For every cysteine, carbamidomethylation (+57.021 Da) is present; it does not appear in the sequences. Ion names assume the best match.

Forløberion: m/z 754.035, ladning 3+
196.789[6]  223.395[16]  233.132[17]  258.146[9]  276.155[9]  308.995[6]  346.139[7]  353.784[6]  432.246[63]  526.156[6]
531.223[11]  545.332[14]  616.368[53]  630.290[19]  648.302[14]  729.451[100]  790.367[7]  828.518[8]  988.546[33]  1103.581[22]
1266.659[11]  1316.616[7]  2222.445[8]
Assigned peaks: 276.155 (y2); 432.246 (y4); 545.332 (y5); 616.368 (y6); 729.451 (y7); 828.518 (y8); 988.546 (y9); 1103.581 (y10); 1266.659 (y11); 648.302 (b6); 790.367 (b8); 258.146 (y2-H2O); 346.139 (b3-H2O); 531.223 (b5-H2O); 630.290 (b6-H2O)
Rank 1: EAYANVAAGFYDCVLALGVEK
Confidence: 99%
Not ruled out: -
Molecular formula: C102H154N24O32S
Monoisotopic mass: 2259.0882 Da
Share of listed intensity explained: 84%
Backbone bonds with an ion: 11 of 20
Protein match: Acetoacetyl-CoA thiolase (NVIE_020330, A0A060HM92)
Location: 93-113
Species: Nitrososphaera viennensis
Order taken from the database: E1-V6, G9-F10, G18-V19, E20-K21

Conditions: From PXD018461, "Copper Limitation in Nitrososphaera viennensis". The biological source of the sample is Nitrososphaera viennensis EN76. Experimental condition: strain: EN76; material: cells; treatment: copper limitation (TETA chelator); time: 13 days; extract: TRIzol protein extract. Digestion: trypsin. The measurements were made on Q Exactive Plus. Multiply charged fragments may be listed at their singly charged m/z, since the data were charge-deconvoluted.